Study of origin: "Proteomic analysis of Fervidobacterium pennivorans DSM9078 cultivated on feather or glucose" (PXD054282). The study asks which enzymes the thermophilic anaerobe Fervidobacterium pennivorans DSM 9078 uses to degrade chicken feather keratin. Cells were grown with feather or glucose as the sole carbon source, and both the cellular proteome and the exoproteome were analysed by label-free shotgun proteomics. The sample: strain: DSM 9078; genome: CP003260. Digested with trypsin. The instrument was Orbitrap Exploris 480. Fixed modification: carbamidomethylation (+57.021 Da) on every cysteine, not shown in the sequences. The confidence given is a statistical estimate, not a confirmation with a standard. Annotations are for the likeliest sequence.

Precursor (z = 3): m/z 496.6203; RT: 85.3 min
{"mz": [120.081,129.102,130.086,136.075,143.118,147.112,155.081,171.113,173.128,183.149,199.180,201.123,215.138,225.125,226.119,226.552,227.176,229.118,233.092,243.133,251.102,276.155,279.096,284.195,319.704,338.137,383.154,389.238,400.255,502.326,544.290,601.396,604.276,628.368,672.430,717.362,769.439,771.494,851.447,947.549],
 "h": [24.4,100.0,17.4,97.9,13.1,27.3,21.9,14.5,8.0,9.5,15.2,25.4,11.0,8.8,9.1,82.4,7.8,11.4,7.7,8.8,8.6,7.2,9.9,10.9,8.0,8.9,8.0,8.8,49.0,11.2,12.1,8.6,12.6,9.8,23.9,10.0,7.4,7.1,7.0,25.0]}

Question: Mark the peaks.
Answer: y1+ +K (147.112); y2+ +E (276.155); y3+ +L (389.238); y4+ +L (502.326); y5+ +V (601.396); y6+ +A (672.430); y7+ +V (771.494); b5+ (604.276); b6+ +I (717.362); y1-H2O+ (129.102); y1-NH3+ (130.086)

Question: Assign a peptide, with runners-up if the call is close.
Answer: TKMDQIVAVLLEK, 0.99

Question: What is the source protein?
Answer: ATP-dependent zinc metalloprotease FtsH (ftsH, H9UAJ7), residues 576 to 588.

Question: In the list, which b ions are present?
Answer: b5 and b6.